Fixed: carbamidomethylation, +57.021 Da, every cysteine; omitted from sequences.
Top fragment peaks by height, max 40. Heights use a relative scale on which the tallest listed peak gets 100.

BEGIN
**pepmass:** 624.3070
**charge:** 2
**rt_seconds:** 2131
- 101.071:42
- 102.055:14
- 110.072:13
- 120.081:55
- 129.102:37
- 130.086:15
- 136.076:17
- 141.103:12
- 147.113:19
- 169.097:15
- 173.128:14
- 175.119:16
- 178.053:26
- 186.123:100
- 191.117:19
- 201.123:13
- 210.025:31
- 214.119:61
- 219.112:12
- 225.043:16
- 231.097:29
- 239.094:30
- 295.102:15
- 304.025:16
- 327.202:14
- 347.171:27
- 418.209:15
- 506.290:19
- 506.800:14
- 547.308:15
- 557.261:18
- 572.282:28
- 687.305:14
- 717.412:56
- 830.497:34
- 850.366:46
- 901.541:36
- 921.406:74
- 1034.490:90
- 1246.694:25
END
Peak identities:
136.076  Y immonium
175.119  y1
186.123  a2
214.119  b2
327.202  b3
572.282  y4
687.305  y5
850.366  y6
921.406  y7
1034.490  y8
Putative peptide: NVLAYDAYYR [firm, 99%]
Chemical formula: C58H82N14O17; Monoisotopic mass: 1246.5982 Da; Precursor mass error: +1.0 ppm

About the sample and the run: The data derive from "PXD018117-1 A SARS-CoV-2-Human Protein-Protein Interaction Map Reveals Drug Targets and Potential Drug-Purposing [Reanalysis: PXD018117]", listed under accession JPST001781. Tagged SARS-CoV-2 proteins expressed in human cells, affinity purified with interacting host proteins, digested and analysed by LC-MS/MS on a Q Exactive Plus; results processed with MaxQuant. Protease for the digest: trypsin. Mass spectrometer: Q Exactive Plus.